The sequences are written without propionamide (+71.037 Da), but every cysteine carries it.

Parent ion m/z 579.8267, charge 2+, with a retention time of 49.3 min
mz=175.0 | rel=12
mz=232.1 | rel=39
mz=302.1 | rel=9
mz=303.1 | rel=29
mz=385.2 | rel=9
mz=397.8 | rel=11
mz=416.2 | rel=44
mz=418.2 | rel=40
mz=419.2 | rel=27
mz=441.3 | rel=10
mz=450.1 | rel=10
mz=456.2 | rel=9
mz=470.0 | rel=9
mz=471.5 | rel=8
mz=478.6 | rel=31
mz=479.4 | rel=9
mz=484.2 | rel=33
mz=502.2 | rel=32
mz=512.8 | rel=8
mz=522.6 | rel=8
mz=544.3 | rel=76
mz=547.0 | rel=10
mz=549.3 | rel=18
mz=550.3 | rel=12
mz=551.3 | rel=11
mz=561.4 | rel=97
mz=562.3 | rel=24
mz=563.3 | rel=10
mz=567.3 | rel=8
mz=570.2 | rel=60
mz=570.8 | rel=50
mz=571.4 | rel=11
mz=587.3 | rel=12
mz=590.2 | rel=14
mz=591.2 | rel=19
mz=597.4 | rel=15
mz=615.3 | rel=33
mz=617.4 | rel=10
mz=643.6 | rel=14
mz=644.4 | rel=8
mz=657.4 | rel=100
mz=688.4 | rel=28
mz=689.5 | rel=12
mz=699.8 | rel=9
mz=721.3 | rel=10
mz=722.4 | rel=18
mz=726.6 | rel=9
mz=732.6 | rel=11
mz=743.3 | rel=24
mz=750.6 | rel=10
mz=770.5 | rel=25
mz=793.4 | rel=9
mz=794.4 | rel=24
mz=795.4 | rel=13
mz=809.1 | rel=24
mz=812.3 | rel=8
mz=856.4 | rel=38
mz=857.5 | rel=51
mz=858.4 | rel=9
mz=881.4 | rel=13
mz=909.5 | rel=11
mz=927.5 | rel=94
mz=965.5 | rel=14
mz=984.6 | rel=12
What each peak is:
| m/z | ion |
|---|---|
| 232.1 | y2 +GR |
| 303.1 | y3 +A |
| 416.2 | y4 +L |
| 544.3 | y5 +Q |
| 657.4 | y6 +I |
| 770.5 | y7 +L |
| 857.5 | y8 +S |
| 302.1 | b3 +SDV |
| 502.2 | b5 +SL |
| 615.3 | b6 +I |
| 743.3 | b7 +Q |
| 856.4 | b8 +L |
| 927.5 | b9 +A |
| 984.6 | b10 +G |
| 484.2 | b5-H2O |
| 597.4 | b6-H2O |
| 909.5 | b9-H2O |
| 587.3 | a6 |
| 175.0 | a2 or y1 |
| 570.8 | parent-H2O++ |
| 858.4 | y8 iso1 |
Suggested sequence: SDVSLIQLAGR, probability 99%
Mods: none
Elemental formula: C49H87N15O17
Mass error: -1.4 ppm
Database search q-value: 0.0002
Measured neutral mass: 1157.639 Da

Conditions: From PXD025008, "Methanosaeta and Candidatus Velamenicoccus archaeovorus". Recorded for this sample: run type: fraction series; organism: Methanosaeta and Candidatus Velamenicoccus archaeovorus (enrichment culture); material: cells; medium: methanogenic medium with limonene as carbon source; extract: 10 000 S pellet (10kS cells); fraction: gel slice 04. The enzyme used for digestion was trypsin. Run on LTQ Orbitrap Velos, fragmented with CID. Low-resolution MS/MS; allow 0.5 m/z on fragment masses.